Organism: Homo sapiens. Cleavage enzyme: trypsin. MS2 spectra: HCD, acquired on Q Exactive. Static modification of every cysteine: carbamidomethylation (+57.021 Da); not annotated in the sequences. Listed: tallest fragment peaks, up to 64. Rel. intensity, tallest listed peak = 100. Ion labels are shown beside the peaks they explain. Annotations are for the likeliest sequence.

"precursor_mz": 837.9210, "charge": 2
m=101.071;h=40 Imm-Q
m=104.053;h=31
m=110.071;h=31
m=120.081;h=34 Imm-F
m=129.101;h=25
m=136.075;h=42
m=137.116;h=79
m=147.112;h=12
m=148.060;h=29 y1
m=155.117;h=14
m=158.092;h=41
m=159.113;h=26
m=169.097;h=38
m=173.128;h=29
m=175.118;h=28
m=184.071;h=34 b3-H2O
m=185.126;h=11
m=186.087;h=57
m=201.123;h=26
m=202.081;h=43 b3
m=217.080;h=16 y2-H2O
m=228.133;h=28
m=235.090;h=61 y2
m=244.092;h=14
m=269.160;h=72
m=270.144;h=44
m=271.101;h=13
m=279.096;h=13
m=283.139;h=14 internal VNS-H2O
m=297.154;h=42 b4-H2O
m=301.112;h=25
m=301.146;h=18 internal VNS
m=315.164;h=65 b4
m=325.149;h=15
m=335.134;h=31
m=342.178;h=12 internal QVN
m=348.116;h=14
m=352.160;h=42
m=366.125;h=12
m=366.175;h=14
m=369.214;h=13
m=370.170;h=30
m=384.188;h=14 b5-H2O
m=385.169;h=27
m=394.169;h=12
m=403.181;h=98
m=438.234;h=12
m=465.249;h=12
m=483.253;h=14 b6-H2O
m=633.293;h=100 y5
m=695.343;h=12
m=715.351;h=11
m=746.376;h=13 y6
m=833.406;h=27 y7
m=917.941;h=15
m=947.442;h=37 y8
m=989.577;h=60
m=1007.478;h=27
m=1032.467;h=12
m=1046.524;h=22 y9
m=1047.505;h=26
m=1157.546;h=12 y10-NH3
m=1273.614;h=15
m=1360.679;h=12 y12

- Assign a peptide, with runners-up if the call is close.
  {"GGSISVQVNSIK[Label:13C(6)15N(2)]FDSE": "near certain, 99%"}